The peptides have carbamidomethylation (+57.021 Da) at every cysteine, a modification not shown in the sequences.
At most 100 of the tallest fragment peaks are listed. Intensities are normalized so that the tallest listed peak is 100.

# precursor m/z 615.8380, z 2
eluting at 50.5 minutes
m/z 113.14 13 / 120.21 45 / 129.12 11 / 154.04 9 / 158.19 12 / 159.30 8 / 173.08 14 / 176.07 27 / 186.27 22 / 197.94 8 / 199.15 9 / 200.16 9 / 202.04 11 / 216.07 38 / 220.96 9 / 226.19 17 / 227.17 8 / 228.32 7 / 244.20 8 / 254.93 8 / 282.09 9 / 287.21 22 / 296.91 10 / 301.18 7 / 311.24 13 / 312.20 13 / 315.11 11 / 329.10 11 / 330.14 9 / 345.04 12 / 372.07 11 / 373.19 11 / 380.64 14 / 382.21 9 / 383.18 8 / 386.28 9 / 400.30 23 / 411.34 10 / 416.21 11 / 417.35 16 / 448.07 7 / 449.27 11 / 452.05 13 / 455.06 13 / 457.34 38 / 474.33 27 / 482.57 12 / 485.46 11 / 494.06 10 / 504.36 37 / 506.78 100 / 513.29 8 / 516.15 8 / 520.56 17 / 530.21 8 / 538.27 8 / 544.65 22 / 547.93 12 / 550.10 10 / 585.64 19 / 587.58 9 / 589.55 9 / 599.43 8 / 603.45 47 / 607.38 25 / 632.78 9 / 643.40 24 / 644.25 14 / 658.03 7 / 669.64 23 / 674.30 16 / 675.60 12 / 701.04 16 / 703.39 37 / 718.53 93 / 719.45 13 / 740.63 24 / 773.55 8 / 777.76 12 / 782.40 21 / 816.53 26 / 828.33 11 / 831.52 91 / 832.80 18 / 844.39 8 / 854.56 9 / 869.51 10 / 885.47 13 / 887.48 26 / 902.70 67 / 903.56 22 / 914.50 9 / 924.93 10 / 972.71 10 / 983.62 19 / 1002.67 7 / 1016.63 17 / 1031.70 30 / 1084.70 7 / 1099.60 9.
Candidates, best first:
1. LSQALDVSIER - 99%
PTMs: none | Molecular formula: C52H91N15O19 | Explained intensity: 28% | Backbone bonds with an ion: 7 of 10 | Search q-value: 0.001 | Organism: Methylorubrum extorquens
Marked peaks:
y6: 718.53
y7: 831.52
y8: 902.70
y5: 603.45
y4: 504.36
b4: 400.30
y2-NH3: 287.21
y8 isotope: 903.56
y3: 417.35
b3-H2O: 311.24
y6 isotope: 719.45
y8++: 452.05
y1-NH3: 158.19
b4-H2O: 382.21
b5: 513.29
y9++: 516.15
a3: 301.18

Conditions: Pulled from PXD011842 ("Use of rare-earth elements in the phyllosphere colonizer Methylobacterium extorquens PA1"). The specimen is from Methylorubrum extorquens PA1. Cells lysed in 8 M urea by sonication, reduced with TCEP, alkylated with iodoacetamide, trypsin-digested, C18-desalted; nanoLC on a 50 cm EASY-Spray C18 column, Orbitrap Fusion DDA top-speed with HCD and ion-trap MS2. Conditions of this sample: strain: PA1; material: bacterial cells. Proteolysis was carried out with trypsin. Setup: Orbitrap Fusion, HCD. MS2 resolution: low (0.5 m/z tolerance).